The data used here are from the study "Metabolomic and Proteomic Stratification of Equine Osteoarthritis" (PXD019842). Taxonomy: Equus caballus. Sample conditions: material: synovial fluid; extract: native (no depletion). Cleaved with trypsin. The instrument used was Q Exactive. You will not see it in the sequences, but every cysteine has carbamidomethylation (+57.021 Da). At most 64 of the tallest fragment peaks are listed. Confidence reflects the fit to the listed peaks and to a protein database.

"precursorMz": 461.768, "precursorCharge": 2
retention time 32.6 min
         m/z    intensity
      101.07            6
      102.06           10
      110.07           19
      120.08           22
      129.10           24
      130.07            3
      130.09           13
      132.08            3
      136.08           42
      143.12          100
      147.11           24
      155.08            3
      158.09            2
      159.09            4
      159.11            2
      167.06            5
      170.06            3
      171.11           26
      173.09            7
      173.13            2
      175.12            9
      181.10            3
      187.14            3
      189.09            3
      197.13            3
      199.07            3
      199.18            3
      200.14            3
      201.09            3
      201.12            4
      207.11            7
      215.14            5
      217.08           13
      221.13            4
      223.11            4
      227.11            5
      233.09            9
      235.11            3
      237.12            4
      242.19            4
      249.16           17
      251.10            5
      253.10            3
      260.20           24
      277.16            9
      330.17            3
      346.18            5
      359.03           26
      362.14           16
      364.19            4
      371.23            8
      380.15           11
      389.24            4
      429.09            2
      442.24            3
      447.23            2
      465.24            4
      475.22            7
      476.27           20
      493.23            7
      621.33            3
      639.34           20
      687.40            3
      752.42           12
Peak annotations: y1 = 147.11, y2 = 260.20, y3 = 389.24, y4 = 476.27, y5 = 639.34, y6 = 752.42, b2 = 171.11, y1-H2O = 129.10, y1-NH3 = 130.09, y2-H2O = 242.19, y3-H2O = 371.23, y5-H2O = 621.33, a2 = 143.12, int(SE-CO) = 189.09, int(SE-H2O) = 199.07, int(SE) = 217.08, int(YS-CO) = 223.11, int(YS-H2O) = 233.09, int(LY-CO) = 249.16, int(YS) = 251.10, int(LY) = 277.16, int(SEI) = 330.17, int(LYS-H2O) = 346.18, int(YSE-H2O) = 362.14, int(LYS) = 364.19, int(YSE) = 380.15, int(LYSE) = 493.23, Imm-E = 102.06, Imm-Y = 136.08
Putative peptide: GLLYSEIK
How sure: 99%
Formula: C43H71N9O13 | Calculated monoisotopic mass: 921.5171 Da | Matched intensity: 70% | Cleavages seen: 6 of 7 | Peptide ends: one end was not made by the enzyme